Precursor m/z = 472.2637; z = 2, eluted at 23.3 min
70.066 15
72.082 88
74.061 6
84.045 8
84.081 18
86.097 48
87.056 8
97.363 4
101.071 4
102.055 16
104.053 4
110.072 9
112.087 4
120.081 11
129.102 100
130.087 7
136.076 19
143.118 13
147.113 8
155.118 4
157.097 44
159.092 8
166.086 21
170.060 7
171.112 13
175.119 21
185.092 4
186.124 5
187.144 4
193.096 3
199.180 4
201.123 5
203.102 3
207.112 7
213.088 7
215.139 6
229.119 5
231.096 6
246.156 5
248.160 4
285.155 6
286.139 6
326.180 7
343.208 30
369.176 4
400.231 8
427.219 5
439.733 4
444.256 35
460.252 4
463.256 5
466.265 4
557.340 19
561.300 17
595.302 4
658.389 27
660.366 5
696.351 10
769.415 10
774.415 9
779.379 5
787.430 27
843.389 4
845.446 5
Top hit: GVETLTPAR [0.99]
PTMs: none
Share of listed intensity explained: 67%
Bond coverage: 7 of 8
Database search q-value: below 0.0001
Organism: Paracoccus denitrificans
Annotated peaks: 175.119 [y1], 246.156 [y2], 343.208 [y3], 444.256 [y4], 557.340 [y5], 658.389 [y6], 787.430 [y7], 157.097 [b2], 286.139 [b3], 769.415 [b8], 326.180 [y3-NH3], 369.176 [b4-H2O], 129.102 [a2], 463.256 [precursor-H2O^2], 187.144 [int(TL-CO)], 201.123 [int(VE-CO)], 203.102 [int(ET-CO)], 213.088 [int(ET-H2O)], 215.139 [int(TL)], 229.119 [int(VE)], 231.096 [int(ET)], 70.066 [immonium P], 72.082 [immonium V], 74.061 [immonium T], 84.045 [immonium E-H2O], 86.097 [immonium L/I], 102.055 [immonium E], 112.087 [immonium R-NH3]

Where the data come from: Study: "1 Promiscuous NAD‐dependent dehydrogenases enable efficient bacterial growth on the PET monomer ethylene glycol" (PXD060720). Source species: Paracoccus denitrificans SD1. Sample conditions: material: cells. Protease used: trypsin. The measurements used Orbitrap Exploris 480 as the mass spectrometer and HCD for fragmentation.